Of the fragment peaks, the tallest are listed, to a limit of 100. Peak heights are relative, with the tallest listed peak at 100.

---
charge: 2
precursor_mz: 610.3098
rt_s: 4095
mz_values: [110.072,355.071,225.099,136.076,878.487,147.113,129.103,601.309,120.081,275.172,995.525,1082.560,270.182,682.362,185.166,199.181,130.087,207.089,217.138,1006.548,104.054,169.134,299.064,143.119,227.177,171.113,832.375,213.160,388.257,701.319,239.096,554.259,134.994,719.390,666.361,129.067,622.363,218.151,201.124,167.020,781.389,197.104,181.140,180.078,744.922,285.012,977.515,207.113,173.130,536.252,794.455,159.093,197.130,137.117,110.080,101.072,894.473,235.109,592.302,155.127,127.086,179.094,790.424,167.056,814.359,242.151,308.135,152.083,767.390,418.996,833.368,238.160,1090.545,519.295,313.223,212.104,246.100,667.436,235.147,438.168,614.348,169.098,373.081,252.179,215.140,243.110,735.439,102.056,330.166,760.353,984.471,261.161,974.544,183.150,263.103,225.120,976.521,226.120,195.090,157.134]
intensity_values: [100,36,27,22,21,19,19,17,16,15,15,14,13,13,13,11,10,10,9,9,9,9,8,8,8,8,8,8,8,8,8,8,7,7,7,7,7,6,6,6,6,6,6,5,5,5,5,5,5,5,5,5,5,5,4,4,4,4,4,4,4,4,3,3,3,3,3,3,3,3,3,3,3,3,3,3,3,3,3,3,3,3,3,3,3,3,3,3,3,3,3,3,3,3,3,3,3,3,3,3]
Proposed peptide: HSTLDFMLGAK (99%)
Elemental formula: C54H86N14O16S
Mass error: -1.3 ppm
Bond coverage: 10 of 10
Protein: Spermine synthase (SMS, P52788)
Species: Homo sapiens
Order not fixed by the main ion series: none
Explained peaks: 147.113 [y1]; 218.151 [y2]; 275.172 [y3]; 388.257 [y4]; 519.295 [y5]; 666.361 [y6]; 781.389 [y7]; 894.473 [y8]; 995.525 [y9]; 1082.560 [y10]; 225.099 [b2]; 554.259 [b5]; 701.319 [b6]; 832.375 [b7]; 129.103 [y1-H2O]; 130.087 [y1-NH3]; 201.124 [y2-NH3]; 977.515 [y9-H2O]; 207.089 [b2-H2O]; 308.135 [b3-H2O]; 536.252 [b5-H2O]; 814.359 [b7-H2O]; 984.471 [b9-H2O]; 197.104 [a2]; 601.309 [p-H2O 2+]; 101.072 [GA-CO internal]; 129.067 [GA internal]; 143.119 [LG-CO internal]; 171.113 [LG internal]; 197.130 [TL-H2O internal]; 215.140 [TL internal]; 235.109 [DF-CO internal]; 242.151 [LGA internal]; 263.103 [DF internal]; 330.166 [TLD internal]; 104.054 [Imm-M]; 110.072 [Imm-H]; 120.081 [Imm-F]

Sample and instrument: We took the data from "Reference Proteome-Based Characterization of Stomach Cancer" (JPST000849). The sample originates from Homo sapiens. Sample conditions: strain: SNU-16; material: cells; health: stomach cancer; fraction: fraction 6. Protein cleavage by trypsin. Instrument used: Q Exactive. Fragmentation used: HCD.